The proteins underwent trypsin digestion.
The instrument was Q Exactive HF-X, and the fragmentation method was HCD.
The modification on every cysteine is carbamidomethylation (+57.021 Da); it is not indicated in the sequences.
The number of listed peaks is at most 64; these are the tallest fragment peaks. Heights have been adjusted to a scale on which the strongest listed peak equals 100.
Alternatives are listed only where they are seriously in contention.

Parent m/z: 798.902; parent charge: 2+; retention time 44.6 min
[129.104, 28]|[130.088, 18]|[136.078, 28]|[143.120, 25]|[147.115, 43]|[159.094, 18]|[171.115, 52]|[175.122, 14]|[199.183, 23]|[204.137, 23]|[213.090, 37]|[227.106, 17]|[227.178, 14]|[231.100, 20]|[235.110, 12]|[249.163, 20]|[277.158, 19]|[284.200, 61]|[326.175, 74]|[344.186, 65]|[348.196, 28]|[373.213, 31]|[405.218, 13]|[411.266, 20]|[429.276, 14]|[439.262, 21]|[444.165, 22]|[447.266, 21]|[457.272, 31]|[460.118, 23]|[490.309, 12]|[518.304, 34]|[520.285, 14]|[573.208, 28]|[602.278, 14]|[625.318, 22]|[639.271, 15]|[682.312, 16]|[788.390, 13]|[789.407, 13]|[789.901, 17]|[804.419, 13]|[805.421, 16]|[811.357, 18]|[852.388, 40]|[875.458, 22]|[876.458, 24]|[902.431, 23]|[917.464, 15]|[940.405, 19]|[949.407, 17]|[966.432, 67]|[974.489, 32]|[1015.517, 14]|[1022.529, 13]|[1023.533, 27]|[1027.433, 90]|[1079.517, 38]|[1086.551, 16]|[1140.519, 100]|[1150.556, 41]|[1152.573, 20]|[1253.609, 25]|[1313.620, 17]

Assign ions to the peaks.
y1-H2O at 129.104; y1-NH3 at 130.088; imm. Y at 136.078; y1 at 147.115; b2-H2O at 213.090; b2 at 231.100; b3-H2O at 326.175; b3 at 344.186; a4 at 429.276; b4-H2O at 439.262; b4 at 457.272; y5 at 682.312; y6 at 811.357; y7 at 940.405; y8 at 1027.433; y9 at 1140.519; y10 at 1253.609

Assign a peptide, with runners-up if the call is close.
1. ETLIISEEYNEEK (90%)
Likely interfering peptide: AVLYAINGGVDEM[Oxidation]TK, 2+, precursor 798.91. Ions: b2 at 171.115; b3 at 284.200; b4 at 447.266; b5 at 518.304; y5 at 639.271; y8 at 852.388; y9 at 966.432; y10 at 1079.517; y11 at 1150.556; y12 at 1313.620